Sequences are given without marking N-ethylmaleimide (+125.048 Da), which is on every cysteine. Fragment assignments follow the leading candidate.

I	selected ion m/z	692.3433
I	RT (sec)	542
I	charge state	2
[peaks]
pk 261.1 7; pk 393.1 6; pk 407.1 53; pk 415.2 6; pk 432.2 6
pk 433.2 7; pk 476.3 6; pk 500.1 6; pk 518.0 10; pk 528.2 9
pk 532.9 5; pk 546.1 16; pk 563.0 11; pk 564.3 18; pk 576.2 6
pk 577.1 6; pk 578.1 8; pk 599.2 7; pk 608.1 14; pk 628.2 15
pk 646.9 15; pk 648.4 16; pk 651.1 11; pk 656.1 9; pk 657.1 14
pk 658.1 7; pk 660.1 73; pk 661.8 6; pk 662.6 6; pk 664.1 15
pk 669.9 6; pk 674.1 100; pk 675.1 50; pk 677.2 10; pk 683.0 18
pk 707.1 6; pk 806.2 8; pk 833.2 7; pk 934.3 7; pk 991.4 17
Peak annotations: 578.1 y6, 677.2 y7, 833.2 y9, 608.1 b7, 707.1 b8, 806.2 b9, 660.1 y7-17, 532.9 b6-18, 991.4 y11 or b12, 683.0 prec-18^2+
Candidate: PASHGTGVVAGGAM[Oxidation]R 99%
Modified residues: oxidation on M14; Chemical formula: C56H94N20O19S; Bond coverage: 4 of 14; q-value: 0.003; Residues the ladder does not order: P1-T6, A10-R15

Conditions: The peptides result from digestion with trypsin. Fragmentation: CID; instrument: Orbitrap Fusion Lumos. Fragment tolerance: 0.5 m/z.